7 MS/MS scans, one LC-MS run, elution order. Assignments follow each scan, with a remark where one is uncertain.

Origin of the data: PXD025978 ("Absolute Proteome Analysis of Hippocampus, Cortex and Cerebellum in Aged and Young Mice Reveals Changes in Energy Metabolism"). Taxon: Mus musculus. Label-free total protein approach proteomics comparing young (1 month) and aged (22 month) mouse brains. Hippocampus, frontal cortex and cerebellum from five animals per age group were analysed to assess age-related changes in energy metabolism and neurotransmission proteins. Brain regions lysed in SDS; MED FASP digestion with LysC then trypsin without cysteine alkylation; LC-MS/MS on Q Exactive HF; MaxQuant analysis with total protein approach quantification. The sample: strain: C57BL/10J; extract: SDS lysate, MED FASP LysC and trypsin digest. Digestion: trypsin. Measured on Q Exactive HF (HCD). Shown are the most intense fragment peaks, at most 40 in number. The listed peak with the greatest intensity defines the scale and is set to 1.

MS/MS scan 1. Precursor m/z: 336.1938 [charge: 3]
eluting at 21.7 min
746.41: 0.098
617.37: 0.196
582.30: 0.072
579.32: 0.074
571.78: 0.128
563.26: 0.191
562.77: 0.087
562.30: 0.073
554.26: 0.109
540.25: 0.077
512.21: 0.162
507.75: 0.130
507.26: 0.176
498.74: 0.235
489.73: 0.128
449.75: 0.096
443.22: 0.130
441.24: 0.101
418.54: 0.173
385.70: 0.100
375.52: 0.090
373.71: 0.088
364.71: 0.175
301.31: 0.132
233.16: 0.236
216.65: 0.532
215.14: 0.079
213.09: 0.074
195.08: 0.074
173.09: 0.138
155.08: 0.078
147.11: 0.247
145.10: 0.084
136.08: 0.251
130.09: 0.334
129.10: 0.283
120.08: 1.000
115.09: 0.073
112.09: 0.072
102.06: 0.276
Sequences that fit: {"FLEVTRNK": 0.90}
Explained intensity: 44%; Taxon: Mus musculus; Precursor neutral mass: 1005.560 Da
Annotated peaks:
746.41: 0.098 "b6"
617.37: 0.196 "y5"
582.30: 0.072 "none"
579.32: 0.074 "none"
571.78: 0.128 "none"
563.26: 0.191 "none"
562.77: 0.087 "none"
562.30: 0.073 "none"
554.26: 0.109 "none"
540.25: 0.077 "none"
512.21: 0.162 "none"
507.75: 0.130 "none"
507.26: 0.176 "none"
498.74: 0.235 "none"
489.73: 0.128 "none"
449.75: 0.096 "none"
443.22: 0.130 "none"
441.24: 0.101 "none"
418.54: 0.173 "none"
385.70: 0.100 "none"
375.52: 0.090 "none"
373.71: 0.088 "b6++"
364.71: 0.175 "b6-H2O++"
301.31: 0.132 "none"
233.16: 0.236 "a2"
216.65: 0.532 "none"
215.14: 0.079 "none"
213.09: 0.074 "none"
195.08: 0.074 "none"
173.09: 0.138 "none"
155.08: 0.078 "none"
147.11: 0.247 "y1"
145.10: 0.084 "none"
136.08: 0.251 "none"
130.09: 0.334 "y1-NH3"
129.10: 0.283 "y1-H2O"
120.08: 1.000 "immonium F"
115.09: 0.073 "none"
112.09: 0.072 "immonium R-NH3"
102.06: 0.276 "immonium E"

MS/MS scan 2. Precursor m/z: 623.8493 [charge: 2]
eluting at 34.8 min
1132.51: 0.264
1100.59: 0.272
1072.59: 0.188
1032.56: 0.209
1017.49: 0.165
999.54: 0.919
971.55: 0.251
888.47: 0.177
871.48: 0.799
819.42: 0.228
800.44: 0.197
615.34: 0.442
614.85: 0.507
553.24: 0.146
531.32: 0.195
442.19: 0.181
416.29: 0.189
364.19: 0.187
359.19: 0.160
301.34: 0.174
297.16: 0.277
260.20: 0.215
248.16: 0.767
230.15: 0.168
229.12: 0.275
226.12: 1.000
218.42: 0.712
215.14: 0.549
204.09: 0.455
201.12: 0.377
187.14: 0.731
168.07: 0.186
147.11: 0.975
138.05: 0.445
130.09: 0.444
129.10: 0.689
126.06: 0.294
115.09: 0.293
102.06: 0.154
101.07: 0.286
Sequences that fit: {"TLLARACAAQTK": 0.90}
Explained intensity: 49%; Taxon: Mus musculus; Precursor neutral mass: 1245.684 Da
Annotated peaks:
1132.51: 0.264 "none"
1100.59: 0.272 "b11"
1072.59: 0.188 "none"
1032.56: 0.209 "y10"
1017.49: 0.165 "none"
999.54: 0.919 "b10"
971.55: 0.251 "a10"
888.47: 0.177 "none"
871.48: 0.799 "b9"
819.42: 0.228 "none"
800.44: 0.197 "b8"
615.34: 0.442 "none"
614.85: 0.507 "none"
553.24: 0.146 "none"
531.32: 0.195 "none"
442.19: 0.181 "none"
416.29: 0.189 "none"
364.19: 0.187 "none"
359.19: 0.160 "y3-NH3"
301.34: 0.174 "none"
297.16: 0.277 "none"
260.20: 0.215 "none"
248.16: 0.767 "y2"
230.15: 0.168 "y2-H2O"
229.12: 0.275 "none"
226.12: 1.000 "none"
218.42: 0.712 "none"
215.14: 0.549 "b2"
204.09: 0.455 "none"
201.12: 0.377 "none"
187.14: 0.731 "a2"
168.07: 0.186 "none"
147.11: 0.975 "y1"
138.05: 0.445 "none"
130.09: 0.444 "y1-NH3"
129.10: 0.689 "y1-H2O"
126.06: 0.294 "none"
115.09: 0.293 "none"
102.06: 0.154 "none"
101.07: 0.286 "immonium Q"

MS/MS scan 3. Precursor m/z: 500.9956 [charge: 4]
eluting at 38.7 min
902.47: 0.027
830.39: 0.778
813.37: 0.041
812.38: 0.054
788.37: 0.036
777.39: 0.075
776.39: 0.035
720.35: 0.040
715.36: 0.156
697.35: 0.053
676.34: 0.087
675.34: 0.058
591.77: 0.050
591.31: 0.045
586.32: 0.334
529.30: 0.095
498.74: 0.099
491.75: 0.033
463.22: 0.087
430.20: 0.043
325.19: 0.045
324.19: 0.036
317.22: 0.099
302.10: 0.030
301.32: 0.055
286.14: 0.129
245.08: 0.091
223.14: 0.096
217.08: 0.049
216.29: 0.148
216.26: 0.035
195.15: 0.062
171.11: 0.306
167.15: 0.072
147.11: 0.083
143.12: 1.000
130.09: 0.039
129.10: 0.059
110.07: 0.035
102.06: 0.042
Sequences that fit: {"RSGEVMQHAWVEGNSSVK": 0.90}
Explained intensity: 15%; Taxon: Mus musculus; Precursor neutral mass: 1999.953 Da
Annotated peaks:
902.47: 0.027 "none"
830.39: 0.778 "none"
813.37: 0.041 "none"
812.38: 0.054 "none"
788.37: 0.036 "b7"
777.39: 0.075 "y14-H2O++"
776.39: 0.035 "none"
720.35: 0.040 "y7"
715.36: 0.156 "none"
697.35: 0.053 "none"
676.34: 0.087 "none"
675.34: 0.058 "none"
591.77: 0.050 "b10++"
591.31: 0.045 "y6"
586.32: 0.334 "none"
529.30: 0.095 "none"
498.74: 0.099 "b9++"
491.75: 0.033 "none"
463.22: 0.087 "b8++"
430.20: 0.043 "b4"
325.19: 0.045 "none"
324.19: 0.036 "none"
317.22: 0.099 "none"
302.10: 0.030 "none"
301.32: 0.055 "none"
286.14: 0.129 "none"
245.08: 0.091 "none"
223.14: 0.096 "none"
217.08: 0.049 "none"
216.29: 0.148 "none"
216.26: 0.035 "none"
195.15: 0.062 "none"
171.11: 0.306 "none"
167.15: 0.072 "none"
147.11: 0.083 "y1"
143.12: 1.000 "none"
130.09: 0.039 "y1-NH3"
129.10: 0.059 "y1-H2O"
110.07: 0.035 "immonium H"
102.06: 0.042 "immonium E"

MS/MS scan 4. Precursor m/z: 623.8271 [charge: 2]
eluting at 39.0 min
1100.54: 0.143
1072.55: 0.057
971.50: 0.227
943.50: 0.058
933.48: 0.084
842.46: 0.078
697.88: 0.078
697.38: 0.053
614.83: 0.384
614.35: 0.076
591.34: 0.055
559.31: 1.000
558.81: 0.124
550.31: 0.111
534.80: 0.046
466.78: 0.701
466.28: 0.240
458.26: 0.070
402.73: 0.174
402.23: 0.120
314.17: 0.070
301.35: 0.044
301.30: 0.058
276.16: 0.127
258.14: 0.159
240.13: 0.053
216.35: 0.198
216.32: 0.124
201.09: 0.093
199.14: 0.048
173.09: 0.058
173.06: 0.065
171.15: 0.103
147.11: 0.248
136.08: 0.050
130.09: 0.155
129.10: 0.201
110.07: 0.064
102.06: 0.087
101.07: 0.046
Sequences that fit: {"EAILRQMEEK": 0.99}
Explained intensity: 49%; Taxon: Mus musculus; Precursor neutral mass: 1245.640 Da
Annotated peaks:
1100.54: 0.143 "b9"
1072.55: 0.057 "a9"
971.50: 0.227 "b8"
943.50: 0.058 "a8"
933.48: 0.084 "y7"
842.46: 0.078 "b7"
697.88: 0.078 "none"
697.38: 0.053 "none"
614.83: 0.384 "none"
614.35: 0.076 "none"
591.34: 0.055 "none"
559.31: 1.000 "y9++"
558.81: 0.124 "none"
550.31: 0.111 "none"
534.80: 0.046 "none"
466.78: 0.701 "none"
466.28: 0.240 "none"
458.26: 0.070 "none"
402.73: 0.174 "none"
402.23: 0.120 "none"
314.17: 0.070 "b3"
301.35: 0.044 "none"
301.30: 0.058 "none"
276.16: 0.127 "y2"
258.14: 0.159 "y2-H2O"
240.13: 0.053 "none"
216.35: 0.198 "none"
216.32: 0.124 "none"
201.09: 0.093 "b2"
199.14: 0.048 "none"
173.09: 0.058 "a2"
173.06: 0.065 "none"
171.15: 0.103 "none"
147.11: 0.248 "y1"
136.08: 0.050 "none"
130.09: 0.155 "y1-NH3"
129.10: 0.201 "y1-H2O"
110.07: 0.064 "none"
102.06: 0.087 "a1"
101.07: 0.046 "immonium Q"

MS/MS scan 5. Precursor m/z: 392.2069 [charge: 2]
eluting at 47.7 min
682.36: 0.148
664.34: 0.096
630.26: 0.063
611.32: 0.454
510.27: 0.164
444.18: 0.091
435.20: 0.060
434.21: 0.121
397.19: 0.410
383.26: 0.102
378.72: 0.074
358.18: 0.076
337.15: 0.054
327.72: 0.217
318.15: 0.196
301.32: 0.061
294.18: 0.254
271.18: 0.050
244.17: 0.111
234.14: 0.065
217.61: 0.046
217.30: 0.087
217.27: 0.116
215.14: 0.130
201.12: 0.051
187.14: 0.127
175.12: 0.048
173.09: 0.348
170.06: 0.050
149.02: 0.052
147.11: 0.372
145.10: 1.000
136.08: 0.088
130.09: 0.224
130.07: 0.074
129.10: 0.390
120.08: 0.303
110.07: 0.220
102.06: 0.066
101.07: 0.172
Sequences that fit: {"TATLCFK": 0.99}
Explained intensity: 68%; Taxon: Mus musculus; Precursor neutral mass: 782.399 Da
Annotated peaks:
682.36: 0.148 "y6"
664.34: 0.096 "y6-H2O"
630.26: 0.063 "none"
611.32: 0.454 "y5"
510.27: 0.164 "y4"
444.18: 0.091 "none"
435.20: 0.060 "none"
434.21: 0.121 "none"
397.19: 0.410 "y3"
383.26: 0.102 "none"
378.72: 0.074 "none"
358.18: 0.076 "none"
337.15: 0.054 "none"
327.72: 0.217 "none"
318.15: 0.196 "int. TLC"
301.32: 0.061 "none"
294.18: 0.254 "y2"
271.18: 0.050 "none"
244.17: 0.111 "none"
234.14: 0.065 "none"
217.61: 0.046 "none"
217.30: 0.087 "none"
217.27: 0.116 "none"
215.14: 0.130 "int. TL"
201.12: 0.051 "none"
187.14: 0.127 "int. TL-CO"
175.12: 0.048 "none"
173.09: 0.348 "b2"
170.06: 0.050 "none"
149.02: 0.052 "none"
147.11: 0.372 "y1"
145.10: 1.000 "a2"
136.08: 0.088 "none"
130.09: 0.224 "y1-NH3"
130.07: 0.074 "none"
129.10: 0.390 "y1-H2O"
120.08: 0.303 "immonium F"
110.07: 0.220 "none"
102.06: 0.066 "none"
101.07: 0.172 "none"

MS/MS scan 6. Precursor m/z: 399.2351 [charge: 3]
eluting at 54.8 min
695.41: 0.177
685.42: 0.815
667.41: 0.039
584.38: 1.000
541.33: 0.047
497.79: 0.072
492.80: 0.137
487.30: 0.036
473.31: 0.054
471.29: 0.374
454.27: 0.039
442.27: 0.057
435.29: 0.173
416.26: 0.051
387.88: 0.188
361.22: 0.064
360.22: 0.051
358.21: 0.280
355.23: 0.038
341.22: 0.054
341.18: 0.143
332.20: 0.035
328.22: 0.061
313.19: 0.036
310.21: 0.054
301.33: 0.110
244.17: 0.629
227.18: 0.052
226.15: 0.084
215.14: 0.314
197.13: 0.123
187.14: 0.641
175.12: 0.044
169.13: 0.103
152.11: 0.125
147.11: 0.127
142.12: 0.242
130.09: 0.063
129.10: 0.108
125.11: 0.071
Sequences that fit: {"NPDLRIAQLR": 0.90}
Explained intensity: 8%; Taxon: Mus musculus; Precursor neutral mass: 1194.683 Da
Annotated peaks:
695.41: 0.177 "none"
685.42: 0.815 "none"
667.41: 0.039 "none"
584.38: 1.000 "none"
541.33: 0.047 "y9++"
497.79: 0.072 "none"
492.80: 0.137 "y8++"
487.30: 0.036 "y4"
473.31: 0.054 "none"
471.29: 0.374 "none"
454.27: 0.039 "none"
442.27: 0.057 "none"
435.29: 0.173 "y7++"
416.26: 0.051 "y3"
387.88: 0.188 "none"
361.22: 0.064 "y9+++"
360.22: 0.051 "none"
358.21: 0.280 "none"
355.23: 0.038 "none"
341.22: 0.054 "none"
341.18: 0.143 "none"
332.20: 0.035 "none"
328.22: 0.061 "none"
313.19: 0.036 "none"
310.21: 0.054 "none"
301.33: 0.110 "none"
244.17: 0.629 "none"
227.18: 0.052 "none"
226.15: 0.084 "none"
215.14: 0.314 "none"
197.13: 0.123 "none"
187.14: 0.641 "none"
175.12: 0.044 "y1"
169.13: 0.103 "none"
152.11: 0.125 "none"
147.11: 0.127 "none"
142.12: 0.242 "none"
130.09: 0.063 "none"
129.10: 0.108 "none"
125.11: 0.071 "none"

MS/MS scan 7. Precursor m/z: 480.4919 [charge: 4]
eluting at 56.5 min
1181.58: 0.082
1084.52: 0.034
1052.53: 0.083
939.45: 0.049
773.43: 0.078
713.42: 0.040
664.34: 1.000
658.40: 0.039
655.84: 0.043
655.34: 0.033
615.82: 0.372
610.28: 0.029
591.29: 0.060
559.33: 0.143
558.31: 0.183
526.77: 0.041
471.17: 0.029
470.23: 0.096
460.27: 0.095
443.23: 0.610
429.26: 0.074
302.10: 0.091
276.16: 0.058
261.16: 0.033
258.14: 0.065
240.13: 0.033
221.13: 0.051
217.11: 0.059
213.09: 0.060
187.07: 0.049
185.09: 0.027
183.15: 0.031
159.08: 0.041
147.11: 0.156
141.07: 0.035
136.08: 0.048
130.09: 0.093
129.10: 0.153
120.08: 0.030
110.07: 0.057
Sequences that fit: {"LQFHNVKPECLDAYNK": 0.60}
Precursor neutral mass: 1917.938 Da
Annotated peaks:
1181.58: 0.082 "none"
1084.52: 0.034 "none"
1052.53: 0.083 "none"
939.45: 0.049 "none"
773.43: 0.078 "none"
713.42: 0.040 "none"
664.34: 1.000 "none"
658.40: 0.039 "none"
655.84: 0.043 "b11++ M+1"
655.34: 0.033 "b11++"
615.82: 0.372 "none"
610.28: 0.029 "y5"
591.29: 0.060 "none"
559.33: 0.143 "none"
558.31: 0.183 "none"
526.77: 0.041 "none"
471.17: 0.029 "none"
470.23: 0.096 "none"
460.27: 0.095 "none"
443.23: 0.610 "none"
429.26: 0.074 "none"
302.10: 0.091 "none"
276.16: 0.058 "none"
261.16: 0.033 "y2"
258.14: 0.065 "none"
240.13: 0.033 "none"
221.13: 0.051 "none"
217.11: 0.059 "none"
213.09: 0.060 "none"
187.07: 0.049 "none"
185.09: 0.027 "none"
183.15: 0.031 "none"
159.08: 0.041 "none"
147.11: 0.156 "y1"
141.07: 0.035 "none"
136.08: 0.048 "immonium Y"
130.09: 0.093 "y1-NH3"
129.10: 0.153 "y1-H2O"
120.08: 0.030 "immonium F"
110.07: 0.057 "immonium H"
Probably co-isolated: ADDVVWVR, charge 2, m/z 480.25; its peaks: 187.07 is b2; 302.10 is b3; 460.27 is y3; 559.33 is y4; 658.40 is y5; 773.43 is y6